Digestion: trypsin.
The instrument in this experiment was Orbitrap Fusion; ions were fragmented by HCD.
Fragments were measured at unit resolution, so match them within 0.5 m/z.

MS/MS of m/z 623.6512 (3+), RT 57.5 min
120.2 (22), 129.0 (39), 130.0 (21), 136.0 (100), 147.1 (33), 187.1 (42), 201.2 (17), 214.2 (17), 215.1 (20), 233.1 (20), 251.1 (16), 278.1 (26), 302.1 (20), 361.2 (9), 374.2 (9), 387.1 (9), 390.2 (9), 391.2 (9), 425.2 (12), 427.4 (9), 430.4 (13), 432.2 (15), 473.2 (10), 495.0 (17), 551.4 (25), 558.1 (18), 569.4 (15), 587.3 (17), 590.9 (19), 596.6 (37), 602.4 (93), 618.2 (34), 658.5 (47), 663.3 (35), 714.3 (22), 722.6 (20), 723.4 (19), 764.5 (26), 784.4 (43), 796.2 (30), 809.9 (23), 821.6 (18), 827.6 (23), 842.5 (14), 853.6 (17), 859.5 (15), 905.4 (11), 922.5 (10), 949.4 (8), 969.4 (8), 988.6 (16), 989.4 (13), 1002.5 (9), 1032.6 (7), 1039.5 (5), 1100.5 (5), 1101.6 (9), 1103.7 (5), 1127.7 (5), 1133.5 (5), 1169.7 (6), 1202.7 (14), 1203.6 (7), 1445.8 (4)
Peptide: YNM(+15.99)ELTLEEAVRGVTK
Estimated confidence: 0.99
Mods: oxidation on M3
Bonds covered: 9 of 15
Measured neutral mass: 1867.932 Da
Order not fixed by the main ion series: E9-T15
Ions assigned: 147.1 is y1+, 859.5 is y8+, 430.4 is y8++, 988.6 is y9+, 495.0 is y9++, 1101.6 is y10+, 551.4 is y10++, 1202.7 is y11+, 658.5 is y12++, 796.2 is y14++, 569.4 is y15+++, 278.1 is b2+, 425.2 is b3+, 129.0 is y1-H2O+, 387.1 is y4-NH3+, 842.5 is y8-NH3+, 596.6 is b10-H2O++, 136.0 is immonium Y, 989.4 is y9+ M+1, 1203.6 is y11+ M+1